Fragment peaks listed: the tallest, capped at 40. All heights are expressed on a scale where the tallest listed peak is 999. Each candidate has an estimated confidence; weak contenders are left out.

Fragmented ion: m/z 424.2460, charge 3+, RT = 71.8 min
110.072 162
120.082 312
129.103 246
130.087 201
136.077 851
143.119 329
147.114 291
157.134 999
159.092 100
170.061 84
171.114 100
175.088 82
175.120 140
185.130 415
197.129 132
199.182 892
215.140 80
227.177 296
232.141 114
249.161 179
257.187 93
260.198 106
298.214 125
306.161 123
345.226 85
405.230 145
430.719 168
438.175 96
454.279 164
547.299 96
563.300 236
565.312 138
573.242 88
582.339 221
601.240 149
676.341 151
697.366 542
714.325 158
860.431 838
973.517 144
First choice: LLALYN[Deamidated]QGHIK
Confidence: 0.98
Modifications: deamidation on N6
Formula: C59H95N15O16
Calculated monoisotopic mass: 1269.7081 Da
Backbone bonds with an ion: 8 of 10
From protein: Synaptic vesicle membrane protein VAT-1 homolog (VAT1, Q99536)
Precursor neutral mass: 1269.716 Da
Order not shown by the fragments: G8-H9
Assignments:
110.072 162 imm(H)
120.082 312 none
129.103 246 y1-H2O
130.087 201 y1-NH3
136.077 851 imm(Y)
143.119 329 none
147.114 291 y1
157.134 999 LA-CO internal
159.092 100 none
170.061 84 none
171.114 100 none
175.088 82 none
175.120 140 none
185.130 415 LA internal
197.129 132 none
199.182 892 a2
215.140 80 none
227.177 296 b2
232.141 114 none
249.161 179 none
257.187 93 none
260.198 106 y2
298.214 125 b3
306.161 123 none
345.226 85 none
405.230 145 none
430.719 168 y7^2
438.175 96 N[Deamidated]QGH internal
454.279 164 y4
547.299 96 none
563.300 236 none
565.312 138 y5-NH3
573.242 88 none
582.339 221 y5
601.240 149 none
676.341 151 none
697.366 542 y6
714.325 158 none
860.431 838 y7
973.517 144 y8

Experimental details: This one is from Homo sapiens. Conditions of this sample: material: saliva; clinical group: healthy; fraction: 5. Proteins were subjected to digestion with trypsin. Frag. method: HCD.